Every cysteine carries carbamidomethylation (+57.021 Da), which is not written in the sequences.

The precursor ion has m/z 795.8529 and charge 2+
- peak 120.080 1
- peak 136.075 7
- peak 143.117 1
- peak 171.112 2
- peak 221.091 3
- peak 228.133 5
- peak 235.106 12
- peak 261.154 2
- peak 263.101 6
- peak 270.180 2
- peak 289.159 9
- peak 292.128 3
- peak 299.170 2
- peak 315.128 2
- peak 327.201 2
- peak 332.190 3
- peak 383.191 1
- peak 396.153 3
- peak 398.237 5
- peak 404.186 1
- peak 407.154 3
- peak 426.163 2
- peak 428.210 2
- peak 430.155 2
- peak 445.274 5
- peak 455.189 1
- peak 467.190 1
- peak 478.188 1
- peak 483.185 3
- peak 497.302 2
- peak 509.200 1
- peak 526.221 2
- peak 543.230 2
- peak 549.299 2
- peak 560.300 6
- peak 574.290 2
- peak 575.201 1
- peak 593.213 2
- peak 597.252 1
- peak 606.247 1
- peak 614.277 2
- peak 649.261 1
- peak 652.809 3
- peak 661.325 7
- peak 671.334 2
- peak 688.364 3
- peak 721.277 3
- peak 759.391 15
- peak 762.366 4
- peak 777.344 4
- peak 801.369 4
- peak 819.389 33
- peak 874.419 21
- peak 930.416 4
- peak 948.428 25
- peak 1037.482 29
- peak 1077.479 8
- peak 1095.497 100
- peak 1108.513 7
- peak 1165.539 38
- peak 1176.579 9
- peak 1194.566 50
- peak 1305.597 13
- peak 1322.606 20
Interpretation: DFYGAYDAQDLANK
How sure: 99%
Modifications: none | Elemental formula: C71H99N17O25 | Theoretical neutral mass: 1589.6998 Da | Matched intensity: 34% | Bonds covered: 10 of 13 | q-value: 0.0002 | From protein: sulfate adenylyltransferase (PPAR00522_LOCUS951, A0A7S0UMV0) | Location: 350-363 | Residues whose order the peaks leave open: D1-F2, A8-Q9, N13-K14
Ions assigned: 120.080 [imm. F]; 136.075 [imm. Y]; 235.106 [a2]; 261.154 [y2]; 263.101 [b2]; 292.128 [YGA internal]; 299.170 [LAN internal]; 315.128 [DAQ internal]; 332.190 [y3]; 407.154 [GAYD internal]; 426.163 [b3]; 428.210 [AQDL internal]; 430.155 [DAQD internal]; 445.274 [y4]; 455.189 [a4]; 478.188 [YDAQ internal]; 483.185 [b4]; 560.300 [y5]; 671.334 [y6-NH3]; 759.391 [y7]; 874.419 [y8]; 1037.482 [y9]; 1108.513 [y10]; 1165.539 [y11]

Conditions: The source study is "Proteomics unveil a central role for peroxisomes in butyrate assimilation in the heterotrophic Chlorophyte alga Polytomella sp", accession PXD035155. This sample is of Polytomella sp. SAG 198.80 origin. Proteolysis: trypsin. MS used: Q Exactive HF.